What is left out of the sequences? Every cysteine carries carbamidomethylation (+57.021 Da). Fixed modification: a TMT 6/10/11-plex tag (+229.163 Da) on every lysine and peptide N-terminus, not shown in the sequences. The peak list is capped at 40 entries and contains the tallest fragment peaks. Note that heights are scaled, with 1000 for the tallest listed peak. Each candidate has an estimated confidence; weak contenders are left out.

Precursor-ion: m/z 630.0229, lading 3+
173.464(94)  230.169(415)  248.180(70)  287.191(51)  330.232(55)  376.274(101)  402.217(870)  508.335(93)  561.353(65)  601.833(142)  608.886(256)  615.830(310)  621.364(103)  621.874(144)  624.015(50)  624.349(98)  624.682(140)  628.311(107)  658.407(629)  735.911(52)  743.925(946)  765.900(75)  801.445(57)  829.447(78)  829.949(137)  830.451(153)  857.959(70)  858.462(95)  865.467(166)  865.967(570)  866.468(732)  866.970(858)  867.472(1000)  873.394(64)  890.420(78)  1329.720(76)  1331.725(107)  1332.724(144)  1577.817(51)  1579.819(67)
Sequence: GDPEMNKPGQK
Est. probability: 99%
Elemental formula: C73[13C]12H141N18[15N]3O24S
Mass error: -1.3 ppm
Intensity explained: 43%
Backbone bonds with an ion: 7 of 10
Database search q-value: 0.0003
From protein: PARP-type domain-containing protein (CTHT_0014560, G0S1R7)
Taxon: Chaetomium thermophilum
Measured neutral mass: 1887.047 Da
Peak labels: 743.925: y9 2+, 402.217: b2, 658.407: y4, 230.169: intact tag, 615.830: b7 2+, 624.682: precursor-NH3 3+ 13C, 628.311: b4, 376.274: y1, 624.349: precursor-NH3 3+, 508.335: y5 2+, 829.447: int. PEMNK, 561.353: y3, 873.394: b6, 287.191: b1, 624.015: precursor-H2O 3+

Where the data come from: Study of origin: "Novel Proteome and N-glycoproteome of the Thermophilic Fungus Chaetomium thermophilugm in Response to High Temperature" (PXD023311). Species sampled: Thermochaetoides thermophila. Cleavage enzyme: trypsin. Peptides were fragmented with HCD and the spectra were recorded on Q Exactive Plus.